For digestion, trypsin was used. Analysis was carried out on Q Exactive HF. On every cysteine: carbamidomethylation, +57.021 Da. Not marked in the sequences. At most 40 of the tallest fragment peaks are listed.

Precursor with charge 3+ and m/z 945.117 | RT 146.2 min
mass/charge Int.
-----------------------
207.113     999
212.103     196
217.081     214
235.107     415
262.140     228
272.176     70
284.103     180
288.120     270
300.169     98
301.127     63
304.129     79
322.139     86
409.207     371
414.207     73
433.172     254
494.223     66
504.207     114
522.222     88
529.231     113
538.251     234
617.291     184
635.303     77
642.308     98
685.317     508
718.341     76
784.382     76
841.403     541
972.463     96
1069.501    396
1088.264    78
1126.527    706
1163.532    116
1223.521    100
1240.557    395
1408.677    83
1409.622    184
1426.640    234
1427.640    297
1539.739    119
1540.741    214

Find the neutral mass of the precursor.
With 1.00728 as the proton mass, (m/z − 1.00728) × 3 = 2832.329 Da.

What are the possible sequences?
SFSEALDTTQTIIWNGPMGVFEFDK - 0.99

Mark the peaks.
207.11 a2, 1126.53 y10, 841.40 y7, 685.32 y5, 235.11 b2, 1069.50 y9, 1240.56 y11, 409.21 y3, 1427.64 y12 isotope, 288.12 int SEA, 433.17 b4-H2O, 1426.64 y12, 538.25 y4, 262.14 y2, 1540.74 y13 isotope, 217.08 int SE, 617.29 b6-H2O, 1409.62 y12-NH3, 1539.74 y13, 1163.53 b11-H2O, 504.21 b5-H2O, 1223.52 y11-NH3, 300.17 int IW, 972.46 y8, 522.22 b5, 322.14 b3, 304.13 b3-H2O, 635.30 b6, 784.38 y6, 272.18 int IW-CO, 494.22 a5, 301.13 int WN

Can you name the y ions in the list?
y2, y3, y4, y5, y6, y7, y8, y9, y10, y11, y12 and y13.

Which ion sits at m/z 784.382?
The peak at m/z 784.382 is y6: the last 6 residues (VFEFDK), charge 1+.

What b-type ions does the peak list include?
b2, b3, b5 and b6.